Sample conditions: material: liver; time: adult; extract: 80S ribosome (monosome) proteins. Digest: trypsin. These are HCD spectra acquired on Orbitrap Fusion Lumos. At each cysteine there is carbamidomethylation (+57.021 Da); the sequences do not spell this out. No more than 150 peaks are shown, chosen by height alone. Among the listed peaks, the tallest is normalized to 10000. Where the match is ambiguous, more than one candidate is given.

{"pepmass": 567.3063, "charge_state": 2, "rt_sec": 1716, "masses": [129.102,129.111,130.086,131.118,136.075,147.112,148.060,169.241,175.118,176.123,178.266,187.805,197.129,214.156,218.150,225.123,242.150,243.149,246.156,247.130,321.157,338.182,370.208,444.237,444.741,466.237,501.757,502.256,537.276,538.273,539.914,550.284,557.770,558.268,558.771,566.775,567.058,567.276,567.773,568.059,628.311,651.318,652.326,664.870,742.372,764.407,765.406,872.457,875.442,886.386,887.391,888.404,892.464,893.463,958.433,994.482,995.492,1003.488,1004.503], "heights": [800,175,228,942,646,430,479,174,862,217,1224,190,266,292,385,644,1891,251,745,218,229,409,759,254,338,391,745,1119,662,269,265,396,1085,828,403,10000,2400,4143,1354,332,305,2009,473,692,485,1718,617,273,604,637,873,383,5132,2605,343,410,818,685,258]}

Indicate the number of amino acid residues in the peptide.
9 residues.

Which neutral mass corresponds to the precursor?
In daltons, 1132.598, from (m/z − 1.00728) × 2.

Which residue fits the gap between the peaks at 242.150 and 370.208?
The gap is 128.058, which matches glutamine (Q), residue mass 128.059.

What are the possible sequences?
LQQLNAQYR, probability 0.99

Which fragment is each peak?
- imm(Y), 136.075
- y1, 175.118
- y1 13C, 176.123
- a2, 214.156
- b2-NH3, 225.123
- b2, 242.150
- y2-NH3, 321.157
- y2, 338.182
- b3, 370.208
- y3, 466.237
- y8-NH3(2+), 502.256
- y4, 537.276
- y5, 651.318
- y5 13C, 652.326
- y6, 764.407
- y6 13C, 765.406
- y7-NH3, 875.442
- y7, 892.464
- y7 13C, 893.463
- y8-NH3, 1003.488

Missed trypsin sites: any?
The peptide contains none.